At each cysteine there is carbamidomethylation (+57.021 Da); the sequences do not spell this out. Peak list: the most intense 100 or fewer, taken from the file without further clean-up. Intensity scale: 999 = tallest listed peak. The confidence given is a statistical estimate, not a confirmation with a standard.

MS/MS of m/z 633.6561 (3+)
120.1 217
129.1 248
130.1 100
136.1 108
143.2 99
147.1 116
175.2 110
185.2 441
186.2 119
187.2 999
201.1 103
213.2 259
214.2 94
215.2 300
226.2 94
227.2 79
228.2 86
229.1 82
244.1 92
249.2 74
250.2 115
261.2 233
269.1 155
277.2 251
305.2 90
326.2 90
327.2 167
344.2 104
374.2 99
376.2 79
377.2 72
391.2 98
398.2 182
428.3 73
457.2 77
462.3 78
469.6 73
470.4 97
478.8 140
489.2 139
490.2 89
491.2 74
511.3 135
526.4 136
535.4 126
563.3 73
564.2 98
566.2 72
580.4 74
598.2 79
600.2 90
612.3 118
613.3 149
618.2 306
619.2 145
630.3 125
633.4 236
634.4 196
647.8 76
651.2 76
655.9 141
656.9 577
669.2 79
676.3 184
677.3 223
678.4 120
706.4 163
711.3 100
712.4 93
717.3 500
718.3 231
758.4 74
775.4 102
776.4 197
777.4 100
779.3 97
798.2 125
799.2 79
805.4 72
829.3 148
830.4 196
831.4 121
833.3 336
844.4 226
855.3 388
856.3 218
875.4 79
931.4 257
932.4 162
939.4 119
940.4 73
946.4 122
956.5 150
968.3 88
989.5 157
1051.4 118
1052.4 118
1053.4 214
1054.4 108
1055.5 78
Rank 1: MHEISAEGITLVEDINK (confidence 99%)
Molecular formula: C81H135N21O29S | Monoisotopic mass: 1897.9455 Da | Precursor error: +0.5 ppm | Explained intensity: 29% | Backbone bonds with an ion: 15 of 16 | Protein match: Protein ROP (Rop, Q07327) | Protein positions: 58-74 | Taxon: Drosophila melanogaster | Order taken from the database: M1-H2
Fragment ions: y1 at 147.1, y2 at 261.2, b2 at 269.1, y3 at 374.2, b3 at 398.2, b8 2+ at 428.3, y8-H2O 2+ at 457.2, y4 at 489.2, b4 at 511.3, b10 2+ at 535.4, b5 at 598.2, y5-H2O at 600.2, y5 at 618.2, y5 isotope at 619.2, b6 at 669.2, y6 at 717.3, y6 isotope at 718.3, b7 at 798.2, b7 isotope at 799.2, y7 at 830.4, y7 isotope at 831.4, b8 at 855.3, b8 isotope at 856.3, y16-H2O 2+ at 875.4, y8 at 931.4, y8 isotope at 932.4, b9 at 968.3

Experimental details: The study covers Drosophila melanogaster and Homo sapiens. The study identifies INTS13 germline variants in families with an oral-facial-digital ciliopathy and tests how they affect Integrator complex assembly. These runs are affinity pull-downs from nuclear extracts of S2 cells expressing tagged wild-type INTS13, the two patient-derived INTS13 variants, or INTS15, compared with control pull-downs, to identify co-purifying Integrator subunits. Recorded for this sample: strain: S2. Proteolytic enzyme: trypsin. The spectra were recorded on Orbitrap Fusion. Fragment tolerance: 0.5 m/z.